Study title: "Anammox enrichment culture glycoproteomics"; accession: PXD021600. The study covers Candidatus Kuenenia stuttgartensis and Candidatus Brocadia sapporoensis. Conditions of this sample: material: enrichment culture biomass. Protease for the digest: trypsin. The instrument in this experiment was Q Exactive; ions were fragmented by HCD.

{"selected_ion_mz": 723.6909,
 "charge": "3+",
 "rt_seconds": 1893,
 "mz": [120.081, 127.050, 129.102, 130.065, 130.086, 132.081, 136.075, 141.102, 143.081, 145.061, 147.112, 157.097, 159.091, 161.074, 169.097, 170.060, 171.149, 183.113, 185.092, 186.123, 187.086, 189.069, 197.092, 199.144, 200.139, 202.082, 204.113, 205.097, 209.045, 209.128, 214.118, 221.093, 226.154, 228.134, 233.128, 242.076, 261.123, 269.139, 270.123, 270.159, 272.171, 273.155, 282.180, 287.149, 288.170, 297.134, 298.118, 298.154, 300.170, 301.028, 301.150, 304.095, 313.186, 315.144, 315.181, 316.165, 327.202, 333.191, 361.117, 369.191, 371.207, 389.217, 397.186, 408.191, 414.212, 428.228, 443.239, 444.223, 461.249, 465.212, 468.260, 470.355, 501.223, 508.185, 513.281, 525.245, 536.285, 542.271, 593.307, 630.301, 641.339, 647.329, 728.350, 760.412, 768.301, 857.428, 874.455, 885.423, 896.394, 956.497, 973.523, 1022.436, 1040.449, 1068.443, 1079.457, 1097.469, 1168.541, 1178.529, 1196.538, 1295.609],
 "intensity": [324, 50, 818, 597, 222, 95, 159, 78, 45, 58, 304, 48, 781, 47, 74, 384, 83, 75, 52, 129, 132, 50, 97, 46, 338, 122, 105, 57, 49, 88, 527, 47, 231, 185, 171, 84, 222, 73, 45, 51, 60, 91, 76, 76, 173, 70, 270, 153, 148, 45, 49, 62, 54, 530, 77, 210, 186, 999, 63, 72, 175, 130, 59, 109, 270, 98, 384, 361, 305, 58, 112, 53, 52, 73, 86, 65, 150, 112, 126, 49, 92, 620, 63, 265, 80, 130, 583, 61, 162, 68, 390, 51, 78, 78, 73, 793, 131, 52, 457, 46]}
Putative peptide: KPYFGMGDSGGVVNLWQWK
ID confidence: very high, 99%
Competing matches: n/a
Modifications: none
Molecular formula: C102H145N25O26S
Error: -0.2 ppm
Intensity explained: 78%
Cleavages seen: 14 of 18
Precursor neutral mass: 2168.051 Da
Fragment annotation: 120.081 immonium F; 127.050 int. SG-H2O; 129.102 y1-H2O; 130.086 y1-NH3; 136.075 immonium Y; 145.061 int. SG; 147.112 y1; 157.097 int. GV; 159.091 immonium W; 161.074 int. GM-CO; 171.149 int. VV-CO; 186.123 int. VN-CO; 189.069 int. GM; 199.144 int. VV; 200.139 int. NL-CO; 202.082 int. SGG; 205.097 int. FG; 209.128 b2-NH3; 214.118 int. VN; 226.154 b2; 228.134 int. NL; 233.128 int. PY-CO; 261.123 int. PY; 287.149 int. WQ-CO; 300.170 int. LW; 301.150 int. SGGV; 304.095 int. MGD; 313.186 int. VVN; 315.144 int. WQ; 315.181 y2-H2O; 316.165 y2-NH3; 327.202 int. VNL; 333.191 y2; 361.117 int. GMGD; 371.207 b3-H2O; 389.217 b3; 408.191 int. PYF; 414.212 int. NLW; 428.228 int. LWQ; 443.239 y3-H2O; 444.223 y3-NH3; 461.249 y3; 465.212 int. PYFG; 501.223 int. WQW; 513.281 int. VNLW; 536.285 b4; 542.271 int. NLWQ; 593.307 b5; 630.301 y4-NH3; 647.329 y4; 760.412 y5; 857.428 y6-NH3; 874.455 y6; 896.394 b8; 956.497 y7-NH3; 973.523 y7; 1022.436 b10-H2O; 1040.449 b10; 1079.457 b11-H2O; 1097.469 b11; 1168.541 a12; 1178.529 b12-H2O; 1196.538 b12; 1295.609 b13